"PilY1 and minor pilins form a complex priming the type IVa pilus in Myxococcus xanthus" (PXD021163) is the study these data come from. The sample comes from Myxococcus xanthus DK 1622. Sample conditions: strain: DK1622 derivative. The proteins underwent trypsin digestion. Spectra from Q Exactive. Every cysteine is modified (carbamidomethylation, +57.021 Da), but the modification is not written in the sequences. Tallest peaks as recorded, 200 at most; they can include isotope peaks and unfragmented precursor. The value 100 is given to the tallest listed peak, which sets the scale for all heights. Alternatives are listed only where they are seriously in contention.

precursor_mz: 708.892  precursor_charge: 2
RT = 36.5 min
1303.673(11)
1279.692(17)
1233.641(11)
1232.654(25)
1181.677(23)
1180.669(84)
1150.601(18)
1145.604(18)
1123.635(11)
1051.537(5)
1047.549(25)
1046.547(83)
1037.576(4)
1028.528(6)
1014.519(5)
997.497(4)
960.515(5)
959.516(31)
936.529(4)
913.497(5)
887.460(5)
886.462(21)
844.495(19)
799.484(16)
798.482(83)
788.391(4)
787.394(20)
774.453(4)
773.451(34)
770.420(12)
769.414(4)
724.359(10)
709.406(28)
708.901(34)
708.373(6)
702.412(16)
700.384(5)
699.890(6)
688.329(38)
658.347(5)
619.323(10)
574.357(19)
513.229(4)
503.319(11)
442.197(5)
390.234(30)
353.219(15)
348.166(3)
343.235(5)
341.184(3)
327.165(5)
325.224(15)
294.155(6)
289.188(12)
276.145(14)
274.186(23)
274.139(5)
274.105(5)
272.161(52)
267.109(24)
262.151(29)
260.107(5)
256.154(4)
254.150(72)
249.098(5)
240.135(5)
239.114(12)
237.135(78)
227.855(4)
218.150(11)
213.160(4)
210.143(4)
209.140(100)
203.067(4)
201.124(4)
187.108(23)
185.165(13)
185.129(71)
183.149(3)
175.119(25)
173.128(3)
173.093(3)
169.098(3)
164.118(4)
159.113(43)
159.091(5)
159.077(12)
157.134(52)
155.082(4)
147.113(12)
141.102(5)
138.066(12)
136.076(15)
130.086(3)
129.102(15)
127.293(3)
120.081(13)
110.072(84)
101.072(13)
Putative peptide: IASVSDAAQALTAAK [probable]
Modifications: none | Elemental formula: C60H105N17O22 | Explained intensity: 38% | Cleavages seen: 14 of 14 | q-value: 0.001 | Protein's organism: Myxococcus xanthus | Stretches of unproven order: none
Identified fragments: imm Q = 101.072, y1-H2O = 129.102, y1-NH3 = 130.086, y1 = 147.113, a2 = 157.134, b2 = 185.129, y2-NH3 = 201.124, y2 = 218.150, b3-H2O = 254.150, b3 = 272.161, int. SDA = 274.105, int. SVS = 274.139, y3 = 289.188, b4-H2O = 353.219, y4 = 390.234, y5 = 503.319, y6 = 574.357, precursor-H2O^2 = 699.890, y7 = 702.412, y8 = 773.451, y8+i = 774.453, y9 = 844.495, y10 = 959.516, y10+i = 960.515, y11-H2O = 1028.528, y11 = 1046.547, y11+i = 1047.549, y12 = 1145.604, y13 = 1232.654, y14 = 1303.673